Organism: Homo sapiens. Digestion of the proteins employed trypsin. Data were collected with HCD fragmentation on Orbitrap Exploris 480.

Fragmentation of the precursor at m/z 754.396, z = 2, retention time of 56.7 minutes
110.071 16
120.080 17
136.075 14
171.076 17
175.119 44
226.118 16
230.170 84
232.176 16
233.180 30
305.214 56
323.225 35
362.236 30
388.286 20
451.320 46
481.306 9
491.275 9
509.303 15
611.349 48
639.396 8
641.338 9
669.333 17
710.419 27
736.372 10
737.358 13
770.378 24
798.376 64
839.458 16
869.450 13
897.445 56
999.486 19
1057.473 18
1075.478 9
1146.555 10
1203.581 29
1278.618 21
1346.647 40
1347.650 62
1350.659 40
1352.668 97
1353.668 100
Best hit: [TMTpro]-GFC[Carbamidomethyl]EVC[Carbamidomethyl]K[TMTpro] 99%
Elemental formula: C53[13C]14H108N12[15N]4O18S2 | Monoisotopic mass: 1506.7820 Da | Cleavages seen: 6 of 6 | From protein: Prosaposin (PSAP, P07602) | Organism: Homo sapiens | Peptide ends: one end was not made by the enzyme
Matched peaks: 798.376 b4+ | 305.214 cleaved tag | 897.445 b5+ | 611.349 y2+ | 451.320 y1+ | 362.236 b1+ | 710.419 y3+ | 770.378 a4+ | 999.486 y5+ | 1057.473 b6+ | 120.080 immonium F | 669.333 b3+ | 839.458 y4+ | 509.303 b2+ | 869.450 a5+ | 1146.555 y6+ | 641.338 a3+ | 481.306 a2+